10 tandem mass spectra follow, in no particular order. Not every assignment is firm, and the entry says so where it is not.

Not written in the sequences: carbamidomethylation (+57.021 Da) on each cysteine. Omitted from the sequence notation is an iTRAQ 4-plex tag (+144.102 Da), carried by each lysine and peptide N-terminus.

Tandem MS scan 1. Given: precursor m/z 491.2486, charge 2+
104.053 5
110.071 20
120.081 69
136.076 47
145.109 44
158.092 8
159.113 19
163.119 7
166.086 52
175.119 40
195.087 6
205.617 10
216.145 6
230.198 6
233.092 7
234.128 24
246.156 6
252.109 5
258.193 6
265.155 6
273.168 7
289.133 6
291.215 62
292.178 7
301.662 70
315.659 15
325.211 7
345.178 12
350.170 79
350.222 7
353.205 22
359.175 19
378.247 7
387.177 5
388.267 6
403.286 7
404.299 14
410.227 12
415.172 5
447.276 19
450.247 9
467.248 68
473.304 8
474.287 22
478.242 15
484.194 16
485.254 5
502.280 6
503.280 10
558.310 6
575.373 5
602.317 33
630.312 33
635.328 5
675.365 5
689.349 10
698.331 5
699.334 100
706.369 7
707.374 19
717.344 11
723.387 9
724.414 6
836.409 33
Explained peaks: no ion series assigned
Leading candidate: no confident match
Measured neutral mass: 980.483 Da

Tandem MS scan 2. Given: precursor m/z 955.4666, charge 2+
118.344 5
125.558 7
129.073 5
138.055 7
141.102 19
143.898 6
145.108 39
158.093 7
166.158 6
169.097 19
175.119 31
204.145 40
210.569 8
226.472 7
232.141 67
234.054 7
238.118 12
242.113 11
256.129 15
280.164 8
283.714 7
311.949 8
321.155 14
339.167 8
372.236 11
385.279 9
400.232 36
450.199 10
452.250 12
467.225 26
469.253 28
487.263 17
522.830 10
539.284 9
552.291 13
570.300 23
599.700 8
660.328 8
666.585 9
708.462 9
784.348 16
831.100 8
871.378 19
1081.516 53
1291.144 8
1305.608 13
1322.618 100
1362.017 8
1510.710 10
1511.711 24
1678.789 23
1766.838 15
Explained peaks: no ion series assigned
Leading candidate: unknown
Measured neutral mass: 1908.919 Da

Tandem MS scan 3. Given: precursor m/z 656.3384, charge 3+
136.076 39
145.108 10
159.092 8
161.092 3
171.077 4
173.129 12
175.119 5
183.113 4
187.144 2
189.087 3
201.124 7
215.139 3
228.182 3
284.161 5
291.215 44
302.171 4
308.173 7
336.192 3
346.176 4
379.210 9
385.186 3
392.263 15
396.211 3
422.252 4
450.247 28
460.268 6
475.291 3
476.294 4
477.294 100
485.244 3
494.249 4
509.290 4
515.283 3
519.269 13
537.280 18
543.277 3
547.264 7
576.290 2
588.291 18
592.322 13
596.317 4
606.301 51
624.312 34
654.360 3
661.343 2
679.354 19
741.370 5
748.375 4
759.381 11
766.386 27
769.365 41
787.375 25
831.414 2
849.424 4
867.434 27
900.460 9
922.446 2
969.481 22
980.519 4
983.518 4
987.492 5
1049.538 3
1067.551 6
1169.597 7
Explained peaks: no ion series assigned
Leading candidate: no confident match
Measured neutral mass: 1965.993 Da

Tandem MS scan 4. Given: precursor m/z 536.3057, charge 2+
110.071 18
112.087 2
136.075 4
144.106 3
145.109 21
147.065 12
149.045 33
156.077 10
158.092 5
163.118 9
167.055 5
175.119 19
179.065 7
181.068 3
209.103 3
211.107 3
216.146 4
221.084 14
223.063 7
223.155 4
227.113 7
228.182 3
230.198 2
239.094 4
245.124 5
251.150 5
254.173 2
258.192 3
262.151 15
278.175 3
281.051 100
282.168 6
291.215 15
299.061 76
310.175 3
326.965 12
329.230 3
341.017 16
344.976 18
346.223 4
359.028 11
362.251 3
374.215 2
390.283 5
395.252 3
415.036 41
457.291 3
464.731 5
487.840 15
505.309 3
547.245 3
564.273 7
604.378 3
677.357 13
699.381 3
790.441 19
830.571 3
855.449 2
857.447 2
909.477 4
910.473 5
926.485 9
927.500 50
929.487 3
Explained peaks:
110.07 imm(H)
112.09 imm(R-NH3)
145.11 cleaved tag
158.09 y1-NH3
175.12 y1
245.12 y2-NH3
254.17 a1
262.15 y2
282.17 b1
395.25 b2
547.25 y5-NH3
564.27 y5
677.36 y6
790.44 y7
Leading candidate: HIINTSSR
Certainty: more likely than not
Measured neutral mass: 1070.597 Da

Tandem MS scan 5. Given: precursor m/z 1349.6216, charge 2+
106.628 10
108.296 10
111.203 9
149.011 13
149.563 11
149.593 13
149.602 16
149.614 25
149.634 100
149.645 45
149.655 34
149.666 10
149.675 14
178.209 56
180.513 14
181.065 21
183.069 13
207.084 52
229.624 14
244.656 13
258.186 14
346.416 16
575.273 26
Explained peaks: no ion series assigned
Leading candidate: no reliable match
Measured neutral mass: 2697.229 Da

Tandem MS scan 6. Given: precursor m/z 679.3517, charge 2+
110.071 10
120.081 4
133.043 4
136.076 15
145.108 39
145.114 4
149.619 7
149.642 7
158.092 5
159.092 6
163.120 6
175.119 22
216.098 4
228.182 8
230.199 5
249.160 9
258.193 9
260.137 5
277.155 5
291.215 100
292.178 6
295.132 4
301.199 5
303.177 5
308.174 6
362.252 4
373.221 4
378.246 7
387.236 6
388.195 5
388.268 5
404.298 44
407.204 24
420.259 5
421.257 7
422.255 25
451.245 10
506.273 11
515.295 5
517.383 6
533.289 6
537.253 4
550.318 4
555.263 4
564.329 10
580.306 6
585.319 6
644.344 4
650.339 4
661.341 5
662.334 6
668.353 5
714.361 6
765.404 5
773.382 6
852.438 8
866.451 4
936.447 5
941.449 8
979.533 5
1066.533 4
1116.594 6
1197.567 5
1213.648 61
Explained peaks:
120.08 imm(F)
145.11 cleaved tag
291.22 y1
292.18 b1
407.20 b2
422.26 y2
506.27 b3
533.29 y3-NH3
550.32 y3
661.34 y4-NH3
765.40 y5
852.44 y6
936.45 b7
1066.53 y8
Leading candidate: FDVSSQQMK
Certainty: highly likely
PTMs: only the fixed ones
Molecular formula: C53[13C]6H96N14[15N]2O18S
Error: -4.6 ppm
Organism: Mus musculus
Measured neutral mass: 1356.689 Da
Stretches of unproven order: S5-Q6

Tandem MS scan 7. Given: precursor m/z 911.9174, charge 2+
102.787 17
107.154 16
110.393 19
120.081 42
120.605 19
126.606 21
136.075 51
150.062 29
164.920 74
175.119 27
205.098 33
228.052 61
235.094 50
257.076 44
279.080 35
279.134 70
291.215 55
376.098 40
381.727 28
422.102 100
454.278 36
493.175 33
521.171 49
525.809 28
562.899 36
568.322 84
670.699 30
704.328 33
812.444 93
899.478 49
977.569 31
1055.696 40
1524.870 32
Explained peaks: no ion series assigned
Leading candidate: unassigned
Measured neutral mass: 1821.820 Da

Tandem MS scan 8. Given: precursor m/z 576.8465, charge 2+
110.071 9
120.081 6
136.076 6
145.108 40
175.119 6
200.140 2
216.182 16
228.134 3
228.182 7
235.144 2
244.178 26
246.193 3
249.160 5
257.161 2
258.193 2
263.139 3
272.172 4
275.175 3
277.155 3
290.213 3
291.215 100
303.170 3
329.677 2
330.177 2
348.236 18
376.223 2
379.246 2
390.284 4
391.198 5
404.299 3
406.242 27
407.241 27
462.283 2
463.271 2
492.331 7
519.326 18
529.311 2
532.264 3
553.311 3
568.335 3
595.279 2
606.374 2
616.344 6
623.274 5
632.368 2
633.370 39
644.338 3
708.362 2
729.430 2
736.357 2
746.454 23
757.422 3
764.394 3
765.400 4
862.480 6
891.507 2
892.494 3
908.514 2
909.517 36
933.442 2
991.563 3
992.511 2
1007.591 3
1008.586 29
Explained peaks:
136.08 imm(Y)
145.11 cleaved tag
200.14 internal IN-CO
216.18 a1
228.13 internal IN
244.18 b1
249.16 internal YI-CO
277.16 internal YI
291.22 y1
379.25 a2
391.20 internal YIN
406.24 y2
407.24 b2
492.33 a3
519.33 y3
568.34 prec-NH3++
616.34 y4-NH3
633.37 y4
746.45 y5
862.48 b6
891.51 y6-H2O
892.49 y6-NH3
909.52 y6
Leading candidate: VYINLDK
Certainty: highly likely
PTMs: only the fixed ones
Molecular formula: C48[13C]6H89N11[15N]2O14
Error: -0.8 ppm
Organism: Mus musculus
Measured neutral mass: 1151.678 Da
Stretches of unproven order: none

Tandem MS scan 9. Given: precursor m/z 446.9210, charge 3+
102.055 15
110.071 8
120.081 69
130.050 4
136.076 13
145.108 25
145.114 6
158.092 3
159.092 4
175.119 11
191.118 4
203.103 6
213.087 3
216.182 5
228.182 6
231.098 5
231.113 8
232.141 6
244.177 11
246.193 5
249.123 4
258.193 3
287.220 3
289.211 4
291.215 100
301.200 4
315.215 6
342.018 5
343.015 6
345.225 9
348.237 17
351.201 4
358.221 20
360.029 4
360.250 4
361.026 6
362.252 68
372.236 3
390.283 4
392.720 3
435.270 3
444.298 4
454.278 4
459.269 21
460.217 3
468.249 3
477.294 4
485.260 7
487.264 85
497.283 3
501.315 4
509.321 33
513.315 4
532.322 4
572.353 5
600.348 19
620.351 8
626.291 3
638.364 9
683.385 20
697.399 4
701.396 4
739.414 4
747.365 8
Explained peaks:
102.06 imm(E)
136.08 imm(Y)
145.11 cleaved tag
291.22 y1
345.23 b2
454.28 y2
572.35 b4
620.35 y4-H2O
638.36 y4
683.39 b5-H2O
701.40 b5
Leading candidate: TVINEPSYK
Certainty: more likely than not
Measured neutral mass: 1337.741 Da

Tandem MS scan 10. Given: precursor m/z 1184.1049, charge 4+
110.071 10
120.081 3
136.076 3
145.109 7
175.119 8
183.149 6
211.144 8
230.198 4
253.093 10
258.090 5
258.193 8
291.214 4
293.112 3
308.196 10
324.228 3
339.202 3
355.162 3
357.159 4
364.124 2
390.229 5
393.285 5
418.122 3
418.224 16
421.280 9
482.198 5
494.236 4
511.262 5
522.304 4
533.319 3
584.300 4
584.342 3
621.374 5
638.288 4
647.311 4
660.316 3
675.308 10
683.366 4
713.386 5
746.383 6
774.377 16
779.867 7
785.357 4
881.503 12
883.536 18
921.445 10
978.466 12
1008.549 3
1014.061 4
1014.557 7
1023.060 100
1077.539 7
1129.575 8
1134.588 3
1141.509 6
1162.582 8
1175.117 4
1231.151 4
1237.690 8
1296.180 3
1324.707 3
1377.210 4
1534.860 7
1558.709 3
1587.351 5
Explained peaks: no ion series assigned
Leading candidate: none found
Measured neutral mass: 4732.390 Da

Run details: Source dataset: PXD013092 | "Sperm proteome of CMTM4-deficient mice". The biological source of the sample is Mus musculus. Recorded for this sample: material: sperm; itraq mix: Cmtm4 knockout and wild type. The protease here was trypsin. Note that the instrument was Q Exactive.